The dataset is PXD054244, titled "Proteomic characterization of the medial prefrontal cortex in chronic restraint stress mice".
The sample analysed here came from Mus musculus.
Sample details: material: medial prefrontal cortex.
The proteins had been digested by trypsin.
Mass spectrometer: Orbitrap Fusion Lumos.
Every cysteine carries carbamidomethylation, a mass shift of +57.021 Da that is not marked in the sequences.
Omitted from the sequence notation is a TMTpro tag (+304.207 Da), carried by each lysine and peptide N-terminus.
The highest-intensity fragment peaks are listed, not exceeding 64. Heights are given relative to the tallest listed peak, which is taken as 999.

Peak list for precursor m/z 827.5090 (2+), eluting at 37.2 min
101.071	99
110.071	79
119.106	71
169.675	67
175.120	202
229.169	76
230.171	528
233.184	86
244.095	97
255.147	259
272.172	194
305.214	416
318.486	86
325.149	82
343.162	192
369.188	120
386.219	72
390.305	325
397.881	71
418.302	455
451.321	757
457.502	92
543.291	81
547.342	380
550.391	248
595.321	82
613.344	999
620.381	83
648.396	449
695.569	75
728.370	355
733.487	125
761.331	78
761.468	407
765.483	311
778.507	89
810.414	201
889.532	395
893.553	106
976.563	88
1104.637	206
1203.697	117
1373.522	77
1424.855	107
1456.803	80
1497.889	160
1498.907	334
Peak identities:
* 451.32 = y1 +K
* 550.39 = y2 +V
* 765.48 = y4 +SQ
* 893.55 = y5 +Q
* 418.30 = b1 +L
* 547.34 = b2 +E
* 648.40 = b3 +T
* 761.47 = b4 +L
* 889.53 = b5 +Q
* 976.56 = b6 +S
* 1104.64 = b7 +Q
* 1203.70 = b8 +V
* 390.31 = a1
* 101.07 = imm(Q)
* 305.21 = intact tag
ID: LETLQSQVK, 99%
Elemental formula: C61[13C]14H130N14[15N]4O22
Mass error: +4.6 ppm
Intensity explained: 47%
Cleavages seen: 8 of 8
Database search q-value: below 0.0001
Source protein: DnaJ homolog subfamily C member 10 (Dnajc10, Q9DC23)
Residues: 779-787
Taxon: Mus musculus
Order taken from the database: none